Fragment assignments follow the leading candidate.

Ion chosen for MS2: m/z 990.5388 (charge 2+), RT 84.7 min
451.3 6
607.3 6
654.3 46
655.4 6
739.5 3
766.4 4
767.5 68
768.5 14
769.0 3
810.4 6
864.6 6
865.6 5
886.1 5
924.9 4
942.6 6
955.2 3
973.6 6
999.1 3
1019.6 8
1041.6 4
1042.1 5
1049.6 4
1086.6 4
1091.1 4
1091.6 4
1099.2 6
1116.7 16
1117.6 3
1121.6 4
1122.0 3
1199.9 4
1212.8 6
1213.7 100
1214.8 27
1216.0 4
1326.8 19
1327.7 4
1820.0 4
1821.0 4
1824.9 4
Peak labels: 451.3 y1, 1019.6 y6, 1116.7 y7, 1213.7 y8, 607.3 y8++, 1326.8 y9, 654.3 b3, 767.5 b4, 864.6 b5, 1041.6 b7-NH3, 739.5 a4, 655.4 b3 M+1, 768.5 b4 M+1, 1117.6 y7 M+1, 1214.8 y8 M+1, 1327.7 y9 M+1
Putative peptide: [TMTpro]-SFDIPPPPMNEK[TMTpro], fairly high
Modified residues: a TMTpro tag on the N-terminus and a TMTpro tag on K12
Explained intensity: 76%
Bonds covered: 5 of 11
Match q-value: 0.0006
From protein: Phosphoglycerate mutase (PGAM2, G7MLE5)
Location: 118-129
Species: Macaca mulatta
Precursor neutral mass: 1979.063 Da

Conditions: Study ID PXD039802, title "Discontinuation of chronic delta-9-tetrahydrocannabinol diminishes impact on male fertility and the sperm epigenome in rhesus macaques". The biological material was derived from Macaca mulatta. The sample: run type: fraction series; material: seminal fluid; mixed conditions: pre-THC, moderate THC, heavy THC and post-discontinuation samples plus pooled reference. Proteins were proteolysed with trypsin. MS instrument: Orbitrap Fusion. Expect fragment mass errors of up to 0.5 m/z.